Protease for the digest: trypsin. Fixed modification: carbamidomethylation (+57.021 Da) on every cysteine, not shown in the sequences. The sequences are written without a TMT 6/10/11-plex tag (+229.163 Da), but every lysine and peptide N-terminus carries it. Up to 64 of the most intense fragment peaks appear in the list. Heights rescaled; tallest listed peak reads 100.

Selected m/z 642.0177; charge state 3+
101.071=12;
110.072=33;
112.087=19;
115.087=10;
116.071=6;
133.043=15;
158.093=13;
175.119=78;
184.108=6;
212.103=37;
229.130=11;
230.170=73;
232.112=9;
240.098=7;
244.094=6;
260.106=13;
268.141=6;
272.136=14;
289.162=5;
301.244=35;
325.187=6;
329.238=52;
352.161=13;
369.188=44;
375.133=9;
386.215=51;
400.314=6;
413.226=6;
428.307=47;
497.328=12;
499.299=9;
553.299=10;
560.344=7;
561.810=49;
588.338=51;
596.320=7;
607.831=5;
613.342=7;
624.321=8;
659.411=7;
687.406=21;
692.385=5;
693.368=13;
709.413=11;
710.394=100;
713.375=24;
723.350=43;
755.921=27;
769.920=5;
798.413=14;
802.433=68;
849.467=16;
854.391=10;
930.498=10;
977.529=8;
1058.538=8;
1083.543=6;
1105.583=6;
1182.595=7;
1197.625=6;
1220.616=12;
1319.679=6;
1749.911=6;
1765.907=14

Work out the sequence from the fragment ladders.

The neutral mass of the precursor (m/z 642.0177, 3+) is 1923.031 Da.

y series, read from the C-terminus, starting from water plus a proton (19.018):
y1 175.119: +156.101 = R
y2 289.162: +114.043 = N
y3 386.215: +97.053 = P
y4 499.299: +113.084 = L/I
y5 613.342: +114.043 = N
y6 710.394: +97.052 = P
Intact peptide (MH+) less the final y ion: 1213.64 = residues not identified by this step

b series, N-terminal residue first, counted from a proton (1.007):
b1 329.238: +328.231 = V with the terminal +229.16
b2 428.307: +99.069 = V
b3 588.338: +160.031 = C(+57.02)
b4 687.406: +99.068 = V
b5 802.433: +115.027 = D
b6 930.498: +128.065 = Q

Across the two ladders, b 930.498 to the complement of y 710.394: 284.15 = possibly Q + R

Reading, N- to C-terminus: VVCVDQ[gap 284.15]PNLPNR (unresolved stretches are given as masses). L is written for L/I.

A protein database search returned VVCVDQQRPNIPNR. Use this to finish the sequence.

284.15 = QR (calculated 284.160)
Calculated mass 1923.031 Da; observed 1923.031 Da.

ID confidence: very strong
Fragment matches: 710.394: y6; 175.119: y1; 230.170: intact tag; 802.433: b5; 329.238: b1; 386.215: y3; 588.338: b3; 561.810: y9^2; 428.307: b2; 369.188: y3-NH3; 212.103: PN internal; 301.244: a1; 713.375: b10^2; 687.406: b4; 112.087: Imm-R-NH3; 849.467: y7-NH3; 133.043: Imm-C(cam); 272.136: y2-NH3; 798.413: y13^2; 693.368: y6-NH3; 158.093: y1-NH3; 260.106: VC internal; 1220.616: y10-NH3; 101.071: Imm-Q; 553.299: y9-NH3^2; 930.498: b6; 232.112: VC-CO internal; 499.299: y4; 375.133: CVD internal; 977.529: y8-NH3; 613.342: y5; 560.344: a3; 659.411: a4; 596.320: y5-NH3; 1319.679: y11-NH3; 1105.583: y9-NH3; 400.314: a2; 184.108: PN-CO internal; 1197.625: b8-NH3; 244.094: DQ internal; 413.226: QQR internal; 325.187: PNI internal; 607.831: b8^2; 769.920: b11^2; 289.162: y2